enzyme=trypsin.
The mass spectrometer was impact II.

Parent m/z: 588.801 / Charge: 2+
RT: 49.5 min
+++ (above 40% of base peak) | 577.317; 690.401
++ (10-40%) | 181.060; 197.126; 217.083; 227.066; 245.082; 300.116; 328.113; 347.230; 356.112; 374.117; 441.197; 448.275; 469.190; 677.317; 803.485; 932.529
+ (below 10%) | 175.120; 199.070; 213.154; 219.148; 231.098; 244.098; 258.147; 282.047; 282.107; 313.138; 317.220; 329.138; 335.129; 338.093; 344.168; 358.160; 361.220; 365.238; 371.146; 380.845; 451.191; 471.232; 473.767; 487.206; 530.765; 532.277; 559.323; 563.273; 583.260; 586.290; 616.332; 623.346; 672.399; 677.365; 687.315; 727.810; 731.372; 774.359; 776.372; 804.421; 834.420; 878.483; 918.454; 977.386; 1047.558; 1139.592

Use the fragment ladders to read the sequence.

From precursor m/z 588.801 and charge 2+, the neutral mass comes to 1175.587 Da.

y series, C-terminal end first, starting from the mass of water plus a proton (19.018):
y? 347.230: +328.212 = an unresolved gap
y? 448.275: +101.045 = T
y? 577.317: +129.042 = E
y? 690.401: +113.084 = L/I
y? 803.485: +113.084 = L/I
y? 932.529: +129.044 = E
y? 1047.558: +115.029 = D
From the last y ion to the whole peptide (MH+): 129.04 = E

Here is the b series, read from the N-terminus and starting from a proton (1.007):
b? 374.117: +373.110 = an unresolved gap
b? 487.206: +113.089 = L/I

Together the steps give EDELLET[328.212 Da], with each open stretch written as its mass. Read L as L or I.

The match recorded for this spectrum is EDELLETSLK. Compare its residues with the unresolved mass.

328.212 = SLK (calculated 328.211)
Calculated mass 1175.592 Da; observed 1175.587 Da.

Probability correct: 99%
Marked peaks: {"217.08": "a2", "227.07": "b2-H2O", "231.10": "int(ET)", "347.23": "y3", "356.11": "b3-H2O", "358.16": "int(DEL)", "374.12": "b3", "448.28": "y4", "469.19": "b4-H2O", "487.21": "b4", "577.32": "y5", "672.40": "y6-H2O", "690.40": "y6", "803.49": "y7", "932.53": "y8", "1047.56": "y9"}